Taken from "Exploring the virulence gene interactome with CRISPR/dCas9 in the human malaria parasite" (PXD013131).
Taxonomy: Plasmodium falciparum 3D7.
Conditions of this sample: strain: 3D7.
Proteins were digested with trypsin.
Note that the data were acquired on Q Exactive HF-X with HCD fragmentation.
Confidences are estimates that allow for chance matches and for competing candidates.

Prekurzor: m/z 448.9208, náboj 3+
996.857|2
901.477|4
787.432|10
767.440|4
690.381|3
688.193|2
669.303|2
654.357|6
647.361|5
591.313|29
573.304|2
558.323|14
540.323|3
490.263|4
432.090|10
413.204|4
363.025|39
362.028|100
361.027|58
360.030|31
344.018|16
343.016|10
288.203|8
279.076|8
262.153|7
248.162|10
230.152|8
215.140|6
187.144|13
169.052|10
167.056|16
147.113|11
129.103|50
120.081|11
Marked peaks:
- y1 +K, 147.113
- y2 +T, 248.162
- y4 +NQ, 490.263
- y5 +T, 591.313
- y6 +V, 690.381
- y7 +P, 787.432
- y8 +N, 901.477
- b2 +LT, 215.140
- b5 +TKN, 558.323
- y1-H2O, 129.103
- y2-H2O, 230.152
- y5-H2O, 573.304
- b5-H2O, 540.323
- a2, 187.144
Best match: LTTKNPVTNQTK
Certainty: 0.99
Could also be: -
Chemical formula: C57H101N17O20
Calculated mass: 1343.7409 Da
Mass error: -0.2 ppm
Bonds covered: 8 of 11
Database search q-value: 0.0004
Source protein: Eukaryotic peptide chain release factor subunit 1 (PF3D7_0212300, O96203)
Position in protein: 327-338
Residues whose order the peaks leave open: L1-T2, T3-K4, N9-Q10